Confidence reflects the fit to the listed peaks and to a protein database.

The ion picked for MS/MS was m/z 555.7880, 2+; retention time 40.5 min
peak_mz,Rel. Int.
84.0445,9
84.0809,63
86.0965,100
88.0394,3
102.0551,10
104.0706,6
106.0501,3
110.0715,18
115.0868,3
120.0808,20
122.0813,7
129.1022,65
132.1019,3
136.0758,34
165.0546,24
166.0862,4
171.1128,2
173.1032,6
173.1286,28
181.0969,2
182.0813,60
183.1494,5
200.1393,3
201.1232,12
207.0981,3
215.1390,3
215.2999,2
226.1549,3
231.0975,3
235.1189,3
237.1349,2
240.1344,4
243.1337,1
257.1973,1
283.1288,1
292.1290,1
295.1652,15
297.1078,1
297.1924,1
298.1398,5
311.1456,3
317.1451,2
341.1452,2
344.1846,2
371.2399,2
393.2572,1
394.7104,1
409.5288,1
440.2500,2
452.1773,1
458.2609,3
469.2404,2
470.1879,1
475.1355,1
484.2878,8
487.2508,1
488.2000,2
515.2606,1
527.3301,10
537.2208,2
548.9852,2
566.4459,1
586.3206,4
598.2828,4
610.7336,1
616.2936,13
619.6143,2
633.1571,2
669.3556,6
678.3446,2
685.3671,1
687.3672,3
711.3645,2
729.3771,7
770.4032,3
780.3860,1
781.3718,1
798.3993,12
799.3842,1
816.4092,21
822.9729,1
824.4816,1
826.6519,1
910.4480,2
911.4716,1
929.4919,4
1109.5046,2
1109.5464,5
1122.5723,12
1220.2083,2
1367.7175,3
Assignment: SIKEQTEIY
Confidence in the match: very strong
Modified residues: none | Theoretical neutral mass: 1109.5605 Da | Error: +0.9 ppm | Backbone bonds with an ion: 6 of 8 | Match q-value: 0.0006 | Protein: Neurobeachin-like protein 1 (NBEAL1, Q6ZS30) | Location: 1625-1633 | Measured neutral mass: 1109.561 Da
Fragment annotation: 182.0813 [y1+]; 295.1652 [y2+]; 910.4480 [y7+]; 201.1232 [b2+]; 458.2609 [b4+]; 586.3206 [b5+]; 687.3672 [b6+]; 344.1846 [b6++]; 816.4092 [b7+]; 929.4919 [b8+]; 440.2500 [b4-H2O+]; 669.3556 [b6-H2O+]; 798.3993 [b7-H2O+]; 799.3842 [b7-NH3+]; 173.1286 [a2+]; 215.1390 [internal EI-CO]; 231.0975 [internal TE]; 243.1337 [internal EI]; 487.2508 [internal KEQT]; 488.2000 [internal EQTE]; 84.0445 [Imm-E-H2O]; 84.0809 [Imm-K-NH3]; 86.0965 [Imm-L/I]; 102.0551 [Imm-E]; 136.0758 [Imm-Y]

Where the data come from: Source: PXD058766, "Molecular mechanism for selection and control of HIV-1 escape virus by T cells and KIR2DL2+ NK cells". Species listed for the study: Homo sapiens and Human immunodeficiency virus 1. Sample details: strain: CD4.221-C*12:02; material: B lymphoblastoid cells; treatment: HIV-1 NL4-3 PolV472A infection; genotype: virus Pol V472A mutant; time: 3 days post infection; extract: HLA class I peptides (W6/32 immunoprecipitation); fraction: odd fraction pool. Was there a digestion step? No, the peptides were measured without protease treatment. Recorded on Q Exactive HF.